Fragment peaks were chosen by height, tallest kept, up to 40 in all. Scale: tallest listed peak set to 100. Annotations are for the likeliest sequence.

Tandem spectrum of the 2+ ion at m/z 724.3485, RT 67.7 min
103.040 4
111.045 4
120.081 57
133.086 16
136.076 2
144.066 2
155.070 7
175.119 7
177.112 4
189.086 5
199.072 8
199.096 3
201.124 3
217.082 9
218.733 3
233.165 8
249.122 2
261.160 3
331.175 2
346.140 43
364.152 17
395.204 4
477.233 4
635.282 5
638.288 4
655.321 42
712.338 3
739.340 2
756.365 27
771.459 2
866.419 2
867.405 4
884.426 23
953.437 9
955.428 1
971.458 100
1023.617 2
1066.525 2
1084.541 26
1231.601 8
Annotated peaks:
120.08: Imm-F
136.08: Imm-Y
175.12: y1
189.09: a2
199.07: b2-H2O
201.12: int LS
217.08: b2
233.17: int FL-CO
249.12: int TF
261.16: int FL
346.14: b3-H2O
364.15: b3
395.20: y3
477.23: b4
638.29: y5-NH3
655.32: y5
739.34: y6-NH3
756.37: y6
866.42: y7-H2O
867.41: y7-NH3
884.43: y7
953.44: y8-H2O
971.46: y8
1066.53: y9-H2O
1084.54: y9
1231.60: y10
Putative peptide: DTFLSQTPYGYR (99%)
Elemental formula: C66H94N16O21; Precursor error: +3.1 ppm; Matched intensity: 88%; Backbone bonds with an ion: 8 of 11; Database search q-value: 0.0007; From protein: Glutaminyl-peptide cyclotransferase (QPCT, Q16769); Protein positions: 107-118; Taxon: Homo sapiens; Neutral mass: 1446.682 Da; Stretches of unproven order: D1-T2, P8-Y9, G10-Y11

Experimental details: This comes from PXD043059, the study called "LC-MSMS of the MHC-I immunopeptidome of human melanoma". The biological material was derived from Homo sapiens. Sample details: extract: MHC class I immunoprecipitated peptides. Which protease was used? None; the peptides were measured undigested. Instrument used: orbitrap.